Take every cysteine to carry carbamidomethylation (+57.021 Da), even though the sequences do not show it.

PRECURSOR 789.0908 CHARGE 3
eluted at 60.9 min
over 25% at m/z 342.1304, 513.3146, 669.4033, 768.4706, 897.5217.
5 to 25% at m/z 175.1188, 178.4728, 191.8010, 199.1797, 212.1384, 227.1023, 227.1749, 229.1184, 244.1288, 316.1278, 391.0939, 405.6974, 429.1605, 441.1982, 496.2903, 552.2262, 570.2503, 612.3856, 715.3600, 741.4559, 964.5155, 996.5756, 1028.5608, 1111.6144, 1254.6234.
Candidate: LIDKTLGEASPEDVEVGVPIQR
Probability correct: 99%
Molecular formula: C103H173N27O36; Calculated monoisotopic mass: 2364.2537 Da; Precursor error: -1.3 ppm; Backbone bonds with an ion: 11 of 21; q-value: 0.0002; Neutral mass: 2364.251 Da; Residues the ladder does not order: D3-G7, E8-S10, P11-E12, P19-Q21
Assignments: 669.4033 y_6; 513.3146 y_4; 768.4706 y_7; 342.1304 internal PED; 897.5217 y_8; 175.1188 y_1; 199.1797 a_2; 1028.5608 b_10; 227.1023 internal PE; 441.1982 internal PEDV; 496.2903 y_4-17; 229.1184 internal ID; 429.1605 internal SPED; 227.1749 b_2; 996.5756 y_9; 1111.6144 y_10; 741.4559 b_7; 244.1288 internal DK; 612.3856 y_5

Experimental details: The proteins were cleaved with trypsin. MS instrument: Q Exactive | fragmentation: HCD.